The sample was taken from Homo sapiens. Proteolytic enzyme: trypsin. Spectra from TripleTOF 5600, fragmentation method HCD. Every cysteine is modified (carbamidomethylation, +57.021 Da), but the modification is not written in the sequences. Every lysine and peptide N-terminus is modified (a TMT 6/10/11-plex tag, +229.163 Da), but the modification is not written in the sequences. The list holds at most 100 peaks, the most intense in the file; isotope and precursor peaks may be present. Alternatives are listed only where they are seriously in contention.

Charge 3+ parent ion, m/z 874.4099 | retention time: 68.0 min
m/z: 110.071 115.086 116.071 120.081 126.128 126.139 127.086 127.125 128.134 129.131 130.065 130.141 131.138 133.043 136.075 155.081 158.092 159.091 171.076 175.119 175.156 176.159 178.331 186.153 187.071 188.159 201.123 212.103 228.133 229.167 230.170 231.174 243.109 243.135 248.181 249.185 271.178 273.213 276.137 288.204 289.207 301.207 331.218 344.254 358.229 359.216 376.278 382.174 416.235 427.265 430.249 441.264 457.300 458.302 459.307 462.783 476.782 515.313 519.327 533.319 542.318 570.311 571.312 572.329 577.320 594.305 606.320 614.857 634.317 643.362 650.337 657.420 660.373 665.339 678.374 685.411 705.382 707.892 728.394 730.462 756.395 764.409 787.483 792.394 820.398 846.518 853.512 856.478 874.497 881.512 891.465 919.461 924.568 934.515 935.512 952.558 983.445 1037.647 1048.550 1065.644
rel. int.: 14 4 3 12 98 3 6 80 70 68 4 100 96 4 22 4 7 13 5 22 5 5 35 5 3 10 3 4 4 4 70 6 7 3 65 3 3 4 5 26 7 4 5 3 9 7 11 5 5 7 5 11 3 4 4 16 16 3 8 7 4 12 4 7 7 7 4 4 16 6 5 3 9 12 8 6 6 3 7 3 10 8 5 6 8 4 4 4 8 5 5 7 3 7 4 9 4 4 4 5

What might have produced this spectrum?
#1 AGM[Oxidation]EWYQTCSNNGLVAGFQSR (prob. 0.99)

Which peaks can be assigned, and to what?
y_1 at 175.12, y_5 at 594.31, y_6 at 665.34, y_7 at 764.41, y_9 at 934.52, y_10 at 1048.55, b_1 at 301.21, b_2 at 358.23, b_4 at 634.32, b_5 at 820.40, b_6 at 983.45, y_1-NH3 at 158.09, y_8-H2O²⁺ at 430.25, b_3-CH4SO at 441.26, b_4-CH4SO at 570.31, b_5-CH4SO at 756.40, a_1 at 273.21, a_5 at 792.39, internal VAG at 228.13, internal AGF at 276.14, immonium F at 120.08, immonium C(cam) at 133.04, immonium Y at 136.08, immonium W at 159.09, tag ion at 230.17, reporter at 126.13, reporter at 127.13, reporter at 128.13, reporter at 129.13, reporter at 130.14, reporter at 131.14, tag ion 13C at 231.17, b_4-CH4SO 13C at 571.31, y_9 13C at 935.51

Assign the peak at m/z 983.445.
The signal at m/z 983.445 is annotated b_6: the first 6 residues (AGMEWY), charge 1+.

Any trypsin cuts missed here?
No missed sites.

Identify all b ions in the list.
b1, b2, b4, b5 and b6.

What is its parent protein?
Dermatopontin (DPT, Q07507), residues 98 to 118.